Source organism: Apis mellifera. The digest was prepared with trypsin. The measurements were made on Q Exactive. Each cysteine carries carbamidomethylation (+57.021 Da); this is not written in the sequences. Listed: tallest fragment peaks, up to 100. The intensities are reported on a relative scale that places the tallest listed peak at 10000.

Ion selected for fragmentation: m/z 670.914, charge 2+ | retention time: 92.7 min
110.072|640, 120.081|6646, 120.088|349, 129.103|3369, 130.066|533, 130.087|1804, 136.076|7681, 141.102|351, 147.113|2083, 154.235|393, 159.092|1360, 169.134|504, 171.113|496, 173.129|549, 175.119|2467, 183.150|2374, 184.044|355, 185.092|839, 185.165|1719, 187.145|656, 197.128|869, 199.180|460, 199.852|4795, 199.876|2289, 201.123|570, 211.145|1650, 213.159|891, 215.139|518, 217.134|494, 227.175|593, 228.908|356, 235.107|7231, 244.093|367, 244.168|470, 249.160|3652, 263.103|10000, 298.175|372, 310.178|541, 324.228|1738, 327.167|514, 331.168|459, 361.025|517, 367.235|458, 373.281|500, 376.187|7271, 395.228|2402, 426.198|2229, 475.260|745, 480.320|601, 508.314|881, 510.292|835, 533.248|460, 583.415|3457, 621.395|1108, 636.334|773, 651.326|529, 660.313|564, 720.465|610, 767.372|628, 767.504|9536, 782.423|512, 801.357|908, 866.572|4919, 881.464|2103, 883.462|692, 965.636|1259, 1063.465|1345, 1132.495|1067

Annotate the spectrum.
147.113 = y1 +K, 373.281 = y3 +LL, 583.415 = y5 +PI, 767.504 = y7 +PS, 866.572 = y8 +V, 965.636 = y9 +V, 263.103 = b2 +DF, 376.187 = b3 +L, 475.260 = b4 +V, 129.103 = y1-H2O, 130.087 = y1-NH3, 235.107 = a2, 169.134 = int VP-CO, 183.150 = int PI-CO, 185.092 = int PS, 185.165 = int LV-CO, 197.128 = int VP, 199.180 = int IL-CO, 211.145 = int PI, 213.159 = int LV, 227.175 = int IL, 298.175 = int SPI, 324.228 = int PIL, 395.228 = int PSPI, 508.314 = int PSPIL, 621.395 = int PSPILL, 120.081 = Imm-F

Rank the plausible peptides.
* DFLVVPSPILLK | secure, 99%

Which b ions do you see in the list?
b2, b3 and b4.